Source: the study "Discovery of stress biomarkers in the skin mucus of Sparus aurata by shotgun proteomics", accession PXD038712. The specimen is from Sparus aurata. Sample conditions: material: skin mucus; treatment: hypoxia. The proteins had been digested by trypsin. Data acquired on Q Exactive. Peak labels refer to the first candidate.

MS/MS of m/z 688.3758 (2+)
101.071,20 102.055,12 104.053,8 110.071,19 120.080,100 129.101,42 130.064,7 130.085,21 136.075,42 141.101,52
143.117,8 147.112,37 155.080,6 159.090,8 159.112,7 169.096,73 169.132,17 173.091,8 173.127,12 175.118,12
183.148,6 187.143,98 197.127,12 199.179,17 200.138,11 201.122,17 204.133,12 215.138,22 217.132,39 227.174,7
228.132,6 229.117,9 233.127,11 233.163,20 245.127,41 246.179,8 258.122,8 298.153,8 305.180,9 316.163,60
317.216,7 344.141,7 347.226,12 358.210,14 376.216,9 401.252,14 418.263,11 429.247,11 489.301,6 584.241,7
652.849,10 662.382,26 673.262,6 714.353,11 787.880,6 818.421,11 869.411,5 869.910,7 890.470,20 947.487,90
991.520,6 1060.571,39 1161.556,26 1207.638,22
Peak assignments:
147.112  y1 +K
246.179  y2 +V
347.226  y3 +T
418.263  y4 +A
662.382  y6 +PF
890.470  y9 +GGN
947.487  y10 +G
1060.571  y11 +L
1207.638  y12 +F
652.849  y13^2 +P
169.096  b2 +AP
316.163  b3 +F
429.247  b4 +L
714.353  b8
129.101  y1-H2O
130.085  y1-NH3
298.153  b3-H2O
141.101  a2
401.252  a4
155.080  internal AT-H2O
173.091  internal AT
173.127  internal TV-CO
201.122  internal TV
217.132  internal PF-CO
228.132  internal LGG
245.127  internal PF
358.210  internal PFL
120.080  immonium F
Match: APFLGGGNPFATVK
Conf.: 90%
Not ruled out: none
Mods: none
Calculated mass: 1374.7296 Da
Bonds covered: 10 of 13
Protein match: BAR/IMD domain-containing adapter protein 2-like 1 (BAIAP2L1, A0A671W163)
Residues: 449-462
Organism: Sparus aurata
Measured neutral mass: 1374.737 Da
Likely co-fragmented peptide: TIDDLEEALASAK/2 at m/z 688.35, with b2 215.138, y3 305.180, y4 376.216, y5 489.301, y8 818.421, y11 1161.556